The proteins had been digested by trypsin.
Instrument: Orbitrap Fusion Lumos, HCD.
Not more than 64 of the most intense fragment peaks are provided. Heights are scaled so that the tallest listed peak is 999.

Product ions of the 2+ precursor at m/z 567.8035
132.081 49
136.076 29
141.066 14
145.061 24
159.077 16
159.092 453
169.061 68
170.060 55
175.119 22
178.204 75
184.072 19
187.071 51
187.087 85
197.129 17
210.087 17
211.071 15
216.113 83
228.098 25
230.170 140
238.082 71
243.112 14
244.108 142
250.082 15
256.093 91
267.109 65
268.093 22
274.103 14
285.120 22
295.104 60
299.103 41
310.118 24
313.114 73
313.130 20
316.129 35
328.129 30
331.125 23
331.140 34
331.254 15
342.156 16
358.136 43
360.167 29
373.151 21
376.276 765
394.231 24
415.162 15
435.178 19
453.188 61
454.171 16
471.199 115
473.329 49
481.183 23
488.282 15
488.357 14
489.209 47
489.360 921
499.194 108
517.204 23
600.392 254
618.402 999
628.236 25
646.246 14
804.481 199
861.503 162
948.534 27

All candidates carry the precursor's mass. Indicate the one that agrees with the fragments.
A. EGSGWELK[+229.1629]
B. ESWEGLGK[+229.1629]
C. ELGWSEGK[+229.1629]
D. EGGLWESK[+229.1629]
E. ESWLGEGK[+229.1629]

The answer is EGSGWELK[+229.1629], option A. How many b and y ions match? 11 for A, 1 for B, 1 for C, 3 for D and 1 for E.

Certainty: very strong
Annotation: 145.061: GS internal; 159.077: a2+; 159.092: W immonium; 169.061: b2-H2O+; 187.071: b2+; 216.113: GW-CO internal; 230.170: intact tag; 244.108: GW internal; 256.093: b3-H2O+; 274.103: b3+; 313.114: b4-H2O+; 313.130: SGW-H2O internal; 316.129: WE internal; 331.125: b4+; 331.140: SGW internal; 373.151: GWE internal; 376.276: y1+; 394.231: y4-NH3++; 489.209: a5+; 489.360: y2+; 499.194: b5-H2O+; 517.204: b5+; 600.392: y3-H2O+; 618.402: y3+; 628.236: b6-H2O+; 646.246: b6+; 804.481: y4+; 861.503: y5+; 948.534: y6+